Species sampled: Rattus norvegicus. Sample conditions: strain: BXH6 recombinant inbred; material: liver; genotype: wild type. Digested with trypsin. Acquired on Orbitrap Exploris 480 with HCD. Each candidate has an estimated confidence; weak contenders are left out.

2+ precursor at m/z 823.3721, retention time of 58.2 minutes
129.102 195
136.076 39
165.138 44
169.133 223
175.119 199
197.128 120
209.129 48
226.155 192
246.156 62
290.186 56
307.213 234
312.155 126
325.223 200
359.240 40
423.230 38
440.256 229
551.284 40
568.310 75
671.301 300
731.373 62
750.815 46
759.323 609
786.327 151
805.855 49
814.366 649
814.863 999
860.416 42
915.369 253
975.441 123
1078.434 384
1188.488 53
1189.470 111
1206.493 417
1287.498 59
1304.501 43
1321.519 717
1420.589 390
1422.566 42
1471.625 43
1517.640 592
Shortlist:
* KPVDQYEDC[+45.9877]YLAR - 0.99
Modified residues: methylthio (MMTS) blocking on C9
Monoisotopic mass: 1644.7276 Da
Intensity explained: 92%
Bond coverage: 11 of 12
Precursor neutral mass: 1644.730 Da
Annotated peaks:
- 136.076: immonium Y
- 169.133: int(PV-CO)
- 175.119: y(1)
- 197.128: int(PV)
- 209.129: b(2)-NH3
- 226.155: b(2)
- 246.156: y(2)
- 307.213: b(3)-H2O
- 312.155: int(PVD)
- 325.223: b(3)
- 359.240: y(3)
- 551.284: b(5)-NH3
- 568.310: b(5)
- 671.301: y(5)
- 731.373: b(6)
- 750.815: y(12)-NH3++
- 759.323: y(12)++
- 786.327: y(6)
- 814.366: precursor-H2O++
- 814.863: precursor-NH3++
- 860.416: b(7)
- 915.369: y(7)
- 975.441: b(8)
- 1078.434: y(8)
- 1188.488: y(9)-H2O
- 1189.470: y(9)-NH3
- 1206.493: y(9)
- 1287.498: b(10)
- 1304.501: y(10)-NH3
- 1321.519: y(10)
- 1420.589: y(11)
- 1471.625: b(12)
- 1517.640: y(12)